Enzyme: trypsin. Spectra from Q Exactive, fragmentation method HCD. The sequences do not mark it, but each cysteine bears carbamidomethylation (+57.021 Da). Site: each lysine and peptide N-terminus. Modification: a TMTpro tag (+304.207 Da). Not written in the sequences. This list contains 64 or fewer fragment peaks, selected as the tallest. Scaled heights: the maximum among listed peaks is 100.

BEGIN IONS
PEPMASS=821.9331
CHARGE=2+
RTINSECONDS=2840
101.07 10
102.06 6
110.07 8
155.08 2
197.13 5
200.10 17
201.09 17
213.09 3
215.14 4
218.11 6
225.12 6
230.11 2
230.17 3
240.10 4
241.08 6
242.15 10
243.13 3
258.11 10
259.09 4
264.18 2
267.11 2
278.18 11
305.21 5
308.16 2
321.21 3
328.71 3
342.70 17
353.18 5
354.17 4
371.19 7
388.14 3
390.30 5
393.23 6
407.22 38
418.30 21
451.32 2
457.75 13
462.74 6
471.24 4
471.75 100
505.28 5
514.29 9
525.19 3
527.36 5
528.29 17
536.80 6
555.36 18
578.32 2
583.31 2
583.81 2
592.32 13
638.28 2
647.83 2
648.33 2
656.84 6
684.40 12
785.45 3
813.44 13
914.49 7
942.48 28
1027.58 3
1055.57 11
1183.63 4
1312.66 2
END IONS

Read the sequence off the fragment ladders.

The precursor, m/z 821.9331 with charge state 2+, has neutral mass 1641.852 Da.

b-ion series, N-terminus onward, starting at 1.007 (a proton):
b1 418.30: +417.29 = L/I with the terminal +304.21
b2 555.36: +137.06 = H
b3 684.40: +129.04 = E
b4 813.44: +129.04 = E
b5 942.48: +129.04 = E
b6 1055.57: +113.09 = L/I
b7 1183.63: +128.06 = Q
b8 1312.66: +129.03 = E
Whole peptide (MH+, less water) minus the last b ion: 312.19 = maybe R + R

Sequence with mass gaps: LHEEELQE[312.19]. L = Leu or Ile.

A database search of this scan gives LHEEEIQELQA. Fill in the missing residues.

312.19 = LQA (calculated 312.180)
Its calculated mass is 1641.853 Da, and the precursor gives 1641.852.

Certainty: confident, 99%
Identified fragments:
471.75 b5++
942.48 b5
418.30 b1
555.36 b2
528.29 b6++
201.09 y2-NH3
200.10 y2-H2O
592.32 b7++
813.44 b4
684.40 b3
1055.57 b6
242.15 internal-IQ
258.11 internal-QE
101.07 Imm-Q
110.07 Imm-H
914.49 a5
371.19 internal-EIQ
225.12 internal-EI-H2O
218.11 y2
241.08 internal-EE-H2O
462.74 b5-H2O++
656.84 b8++
102.06 Imm-E
305.21 cleaved tag
390.30 a1
527.36 a2
353.18 internal-EIQ-H2O
1183.63 b7
240.10 internal-QE-H2O
259.09 internal-EE
215.14 internal-EI-CO
1027.58 a6
525.19 internal-HEEE
785.45 a4
388.14 internal-EEE
243.13 internal-EI
230.11 internal-QE-CO
1312.66 b8
267.11 internal-HE
583.81 b7-H2O++ iso1
648.33 b8-NH3++
583.31 b7-H2O++
647.83 b8-H2O++